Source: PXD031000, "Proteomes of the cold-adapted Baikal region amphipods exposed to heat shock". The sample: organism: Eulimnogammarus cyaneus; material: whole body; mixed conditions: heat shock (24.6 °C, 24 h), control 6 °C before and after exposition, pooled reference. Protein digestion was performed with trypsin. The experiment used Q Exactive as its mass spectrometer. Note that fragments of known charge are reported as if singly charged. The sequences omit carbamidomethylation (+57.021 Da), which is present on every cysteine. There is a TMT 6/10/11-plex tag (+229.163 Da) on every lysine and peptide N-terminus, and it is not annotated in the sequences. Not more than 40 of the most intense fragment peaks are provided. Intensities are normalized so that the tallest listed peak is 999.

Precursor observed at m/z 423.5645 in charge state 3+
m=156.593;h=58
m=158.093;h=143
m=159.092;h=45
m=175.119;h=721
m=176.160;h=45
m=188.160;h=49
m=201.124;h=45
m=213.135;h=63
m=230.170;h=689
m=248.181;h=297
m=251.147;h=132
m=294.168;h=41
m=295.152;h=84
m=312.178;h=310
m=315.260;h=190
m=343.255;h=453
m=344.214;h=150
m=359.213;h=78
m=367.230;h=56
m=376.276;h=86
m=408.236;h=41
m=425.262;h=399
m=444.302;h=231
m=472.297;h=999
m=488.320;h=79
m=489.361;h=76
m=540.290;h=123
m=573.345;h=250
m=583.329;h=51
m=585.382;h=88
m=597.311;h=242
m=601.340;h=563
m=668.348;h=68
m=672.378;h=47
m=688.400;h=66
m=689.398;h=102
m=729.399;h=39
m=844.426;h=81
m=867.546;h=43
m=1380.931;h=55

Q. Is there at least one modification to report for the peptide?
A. No, none.

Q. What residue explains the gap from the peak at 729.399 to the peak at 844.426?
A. Taking the difference yields 115.027, in agreement with aspartate (D), residue mass 115.027.

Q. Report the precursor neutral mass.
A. Applying (m/z − 1.00728) × 3 yields 1267.672 Da.

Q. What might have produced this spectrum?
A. LEEAGDLHR
ID confidence: 99%

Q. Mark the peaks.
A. 472.30 [b2] | 175.12 [y1] | 230.17 [cleaved tag] | 601.34 [b3] | 343.26 [b1] | 425.26 [y3] | 312.18 [y2] | 573.35 [a3] | 597.31 [y5] | 444.30 [a2] | 315.26 [a1] | 158.09 [y1-NH3] | 540.29 [y4] | 295.15 [y2-NH3] | 844.43 [b6] | 668.35 [y6] | 213.14 [y3²⁺] | 156.59 [y2²⁺] | 583.33 [b3-H2O] | 672.38 [b4] | 294.17 [y2-H2O] | 408.24 [y3-NH3] | 729.40 [b5]

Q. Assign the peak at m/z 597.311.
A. m/z 597.311 is due to y5, that is, the last 5 residues (GDLHR), charge 1+.